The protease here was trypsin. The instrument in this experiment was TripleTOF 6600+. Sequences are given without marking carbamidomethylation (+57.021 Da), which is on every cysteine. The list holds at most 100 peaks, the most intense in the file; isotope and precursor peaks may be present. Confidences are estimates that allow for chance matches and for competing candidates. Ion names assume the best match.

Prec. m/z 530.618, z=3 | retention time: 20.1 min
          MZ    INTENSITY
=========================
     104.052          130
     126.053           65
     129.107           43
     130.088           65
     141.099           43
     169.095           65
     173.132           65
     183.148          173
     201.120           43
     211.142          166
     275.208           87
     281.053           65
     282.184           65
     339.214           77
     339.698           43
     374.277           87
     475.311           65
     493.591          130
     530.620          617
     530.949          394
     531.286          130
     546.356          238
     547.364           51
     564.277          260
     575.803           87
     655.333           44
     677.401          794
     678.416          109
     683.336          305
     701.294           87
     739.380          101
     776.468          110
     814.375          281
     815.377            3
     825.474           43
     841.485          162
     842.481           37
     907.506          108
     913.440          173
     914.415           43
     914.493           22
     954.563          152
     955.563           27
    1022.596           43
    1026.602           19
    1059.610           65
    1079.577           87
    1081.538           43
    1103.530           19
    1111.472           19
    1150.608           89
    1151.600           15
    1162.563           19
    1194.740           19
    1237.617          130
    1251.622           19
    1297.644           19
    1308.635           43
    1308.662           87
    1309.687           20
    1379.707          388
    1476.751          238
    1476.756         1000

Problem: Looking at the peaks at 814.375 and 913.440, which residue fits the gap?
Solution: gap=99.065; residue=valine (V); residue mass=99.068

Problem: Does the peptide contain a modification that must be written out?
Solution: Negative.

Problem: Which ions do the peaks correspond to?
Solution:
275.21,y2
374.28,y3
546.36,y5
677.40,y6
776.47,y7
907.51,y8
1079.58,y10
1150.61,y11
575.80,y11++
1237.62,y12
1308.66,y13
1379.71,y14
1476.76,y15
211.14,b2
282.18,b3
683.34,b8
814.38,b9
913.44,b10
130.09,y1-NH3
1297.64,b14-H2O
183.15,a2
530.62,p+++
104.05,imm. M
547.36,y5 13C
815.38,b9 13C

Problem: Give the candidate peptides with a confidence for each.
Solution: LPAASAGDMVMATVKK (confidence 0.99)

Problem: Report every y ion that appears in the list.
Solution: y2, y3, y5, y6, y7, y8, y10, y11, y12, y13, y14 and y15.

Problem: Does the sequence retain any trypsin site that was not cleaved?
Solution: The peptide has 1, after K15.

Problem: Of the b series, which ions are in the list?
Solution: b2, b3, b8, b9 and b10.

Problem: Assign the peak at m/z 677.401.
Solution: The ion y6 gives the peak at m/z 677.401; it corresponds to the last 6 residues (MATVKK), charge 1+.